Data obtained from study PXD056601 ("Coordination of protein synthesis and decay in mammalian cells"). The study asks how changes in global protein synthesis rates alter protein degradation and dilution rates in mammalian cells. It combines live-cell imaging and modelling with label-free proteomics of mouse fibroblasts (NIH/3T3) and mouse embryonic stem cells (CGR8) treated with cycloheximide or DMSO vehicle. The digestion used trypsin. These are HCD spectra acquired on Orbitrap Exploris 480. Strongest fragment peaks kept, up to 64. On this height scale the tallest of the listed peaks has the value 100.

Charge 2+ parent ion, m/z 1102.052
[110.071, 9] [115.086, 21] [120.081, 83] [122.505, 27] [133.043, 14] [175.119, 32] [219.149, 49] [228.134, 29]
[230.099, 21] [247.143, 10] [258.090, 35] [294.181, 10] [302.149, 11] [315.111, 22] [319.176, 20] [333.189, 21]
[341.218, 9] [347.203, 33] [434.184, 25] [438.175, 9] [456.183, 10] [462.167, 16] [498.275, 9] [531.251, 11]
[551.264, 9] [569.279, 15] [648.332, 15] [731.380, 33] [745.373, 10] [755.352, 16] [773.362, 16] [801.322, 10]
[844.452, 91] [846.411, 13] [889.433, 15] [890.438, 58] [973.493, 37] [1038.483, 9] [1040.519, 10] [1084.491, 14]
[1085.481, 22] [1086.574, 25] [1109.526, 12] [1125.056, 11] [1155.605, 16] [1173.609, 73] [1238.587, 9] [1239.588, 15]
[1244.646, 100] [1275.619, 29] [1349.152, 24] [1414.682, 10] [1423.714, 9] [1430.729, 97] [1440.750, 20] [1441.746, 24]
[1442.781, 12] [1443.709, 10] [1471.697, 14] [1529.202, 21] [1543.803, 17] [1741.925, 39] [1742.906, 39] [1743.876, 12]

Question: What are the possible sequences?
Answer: FGPC[+57.0215]PTLWASLEPVSVDTAR, probable

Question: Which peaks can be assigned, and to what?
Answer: y12 at 1244.646, y13 at 1430.729, y8 at 844.452, imm. F at 120.081, y11 at 1173.609, y9 at 973.493, PC[+57.0215] internal at 258.090, y3 at 347.203, y1 at 175.119, y10 at 1086.574, GPC[+57.0215] internal at 315.111, y14 at 1543.803, y11-H2O at 1155.605, b7-H2O at 755.352, b7 at 773.362, y6 at 648.332, imm. C(cam) at 133.043, b3 at 302.149, a7 at 745.373

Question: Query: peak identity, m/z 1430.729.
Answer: The peak at m/z 1430.729 is assigned to y13, which represents the last 13 residues (WASLEPVSVDTAR), charge 1+.

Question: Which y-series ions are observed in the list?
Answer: y1, y3, y6, y8, y9, y10, y11, y12, y13 and y14.

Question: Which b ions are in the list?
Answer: b3 and b7.